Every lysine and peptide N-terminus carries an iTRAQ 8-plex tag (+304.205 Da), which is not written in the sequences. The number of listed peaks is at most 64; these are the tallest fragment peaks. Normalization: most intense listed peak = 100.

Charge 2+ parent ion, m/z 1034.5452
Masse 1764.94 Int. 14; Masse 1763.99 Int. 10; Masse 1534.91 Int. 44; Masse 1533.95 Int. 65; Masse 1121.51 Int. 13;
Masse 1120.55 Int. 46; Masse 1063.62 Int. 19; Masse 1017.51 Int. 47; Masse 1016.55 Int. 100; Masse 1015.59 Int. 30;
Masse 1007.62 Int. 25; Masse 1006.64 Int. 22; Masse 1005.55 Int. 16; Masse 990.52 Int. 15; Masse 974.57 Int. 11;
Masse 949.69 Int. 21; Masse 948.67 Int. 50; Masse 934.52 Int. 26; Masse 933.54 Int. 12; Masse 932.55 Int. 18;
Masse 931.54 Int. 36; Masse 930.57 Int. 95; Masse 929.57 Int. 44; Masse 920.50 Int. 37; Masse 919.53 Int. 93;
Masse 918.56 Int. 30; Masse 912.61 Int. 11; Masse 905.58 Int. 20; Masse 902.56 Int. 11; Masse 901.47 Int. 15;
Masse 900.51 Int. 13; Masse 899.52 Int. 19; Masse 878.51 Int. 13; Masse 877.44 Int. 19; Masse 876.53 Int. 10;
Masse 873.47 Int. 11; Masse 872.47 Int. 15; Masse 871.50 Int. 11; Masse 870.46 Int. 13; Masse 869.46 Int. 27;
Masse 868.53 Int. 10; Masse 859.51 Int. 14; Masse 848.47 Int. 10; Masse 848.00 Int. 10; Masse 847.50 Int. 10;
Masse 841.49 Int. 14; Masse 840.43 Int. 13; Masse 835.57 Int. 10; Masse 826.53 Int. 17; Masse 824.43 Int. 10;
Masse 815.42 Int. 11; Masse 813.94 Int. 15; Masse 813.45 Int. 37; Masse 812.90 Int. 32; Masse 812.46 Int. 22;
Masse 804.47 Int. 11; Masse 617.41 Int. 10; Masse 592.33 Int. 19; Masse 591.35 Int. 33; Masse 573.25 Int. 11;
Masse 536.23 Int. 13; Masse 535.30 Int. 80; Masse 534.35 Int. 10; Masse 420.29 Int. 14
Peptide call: DDPSQSAN[Deamidated]LLAEAK
Conf.: 0.99
Modifications: deamidation on N8; Matched intensity: 27%; Backbone bonds with an ion: 7 of 13; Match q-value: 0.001; Protein match: Immunoglobulin G-binding protein A (spa, P38507); Protein's organism: Staphylococcus aureus; Observed mass: 2067.076 Da; Order not shown by the fragments: P3-Q5, L10-K14
Identified fragments: 420.29 [b1] | 535.30 [b2] | 536.23 [b2 isotope] | 835.57 [y5] | 847.50 [b5] | 934.52 [b6] | 948.67 [y6] | 949.69 [y6 isotope] | 1005.55 [b7] | 1063.62 [y7] | 1120.55 [b8] | 1121.51 [b8 isotope] | 1533.95 [y12] | 1534.91 [y12 isotope]

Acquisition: The sample analysed here came from Mus musculus. The study asks which proteins bind neuronal PI3K in response to astrocyte-secreted signals. The sample: strain: Ht22; material: cells; extract: PI3K p85 immunoprecipitate; mixed channels: astrocyte conditioned media x3, cell-free media x3, blocking-peptide negative control. Digestion: trypsin. Spectra were acquired by CID fragmentation; the instrument was Orbitrap Fusion. Fragment masses are of low resolution, good to about 0.5 m/z.